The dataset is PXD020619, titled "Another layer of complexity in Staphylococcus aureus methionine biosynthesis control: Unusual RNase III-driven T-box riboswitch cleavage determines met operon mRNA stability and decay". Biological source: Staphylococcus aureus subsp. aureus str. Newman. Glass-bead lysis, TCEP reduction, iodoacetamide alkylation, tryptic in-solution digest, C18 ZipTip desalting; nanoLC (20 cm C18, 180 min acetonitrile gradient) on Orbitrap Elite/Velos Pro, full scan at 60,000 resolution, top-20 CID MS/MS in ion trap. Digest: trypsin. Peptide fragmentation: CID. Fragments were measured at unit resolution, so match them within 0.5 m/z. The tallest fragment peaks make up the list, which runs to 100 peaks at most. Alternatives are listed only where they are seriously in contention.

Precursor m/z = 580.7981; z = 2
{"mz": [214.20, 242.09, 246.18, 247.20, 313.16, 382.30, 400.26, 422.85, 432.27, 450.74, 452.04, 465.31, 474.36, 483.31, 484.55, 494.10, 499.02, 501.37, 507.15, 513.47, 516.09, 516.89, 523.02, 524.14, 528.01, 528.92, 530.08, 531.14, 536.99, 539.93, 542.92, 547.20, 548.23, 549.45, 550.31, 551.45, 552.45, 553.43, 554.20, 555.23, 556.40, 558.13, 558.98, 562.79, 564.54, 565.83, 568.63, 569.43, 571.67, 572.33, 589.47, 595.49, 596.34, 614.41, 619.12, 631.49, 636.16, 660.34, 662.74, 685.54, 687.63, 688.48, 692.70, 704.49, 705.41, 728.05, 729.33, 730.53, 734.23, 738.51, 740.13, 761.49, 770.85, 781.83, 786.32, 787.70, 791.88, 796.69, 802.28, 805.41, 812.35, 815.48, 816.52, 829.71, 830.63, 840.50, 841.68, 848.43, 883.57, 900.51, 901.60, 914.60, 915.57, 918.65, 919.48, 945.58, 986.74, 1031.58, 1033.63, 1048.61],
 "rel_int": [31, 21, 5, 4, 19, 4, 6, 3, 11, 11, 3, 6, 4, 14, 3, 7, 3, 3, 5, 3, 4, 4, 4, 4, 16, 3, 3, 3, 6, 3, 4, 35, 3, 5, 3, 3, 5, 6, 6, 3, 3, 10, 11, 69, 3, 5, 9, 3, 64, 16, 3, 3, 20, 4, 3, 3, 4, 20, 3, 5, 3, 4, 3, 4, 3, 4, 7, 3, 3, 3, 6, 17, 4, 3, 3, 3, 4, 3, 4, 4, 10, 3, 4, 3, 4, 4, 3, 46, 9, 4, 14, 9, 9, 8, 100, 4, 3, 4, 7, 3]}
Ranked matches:
1. (+57.02)-AIASTIDGEAR (highly likely, 85%)
2. none of these (less likely, 15%)
Molecular formula: C47H81N15O19; Calculated monoisotopic mass: 1159.5833 Da; Matched intensity: 49%; Backbone bonds with an ion: 8 of 10; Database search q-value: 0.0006; Protein: Phosphoribosylformylglycinamidine synthase subunit PurL (purL, A6QFS7); Species: Staphylococcus aureus; Precursor neutral mass: 1159.582 Da; Stretches of unproven order: A1-I2, A10-R11
Annotated peaks:
y9	919.48
p-H2O++	571.67
y8	848.43
y5	547.20
a2	214.20
b2	242.09
b6-H2O	596.34
y6	660.34
b3	313.16
y7	761.49
b5-H2O	483.31
y4	432.27
b7	729.33
b4	400.26
y2	246.18
b4-H2O	382.30
b6	614.41
b7 13C	730.53
b8	786.32
y5 13C	548.23
b5	501.37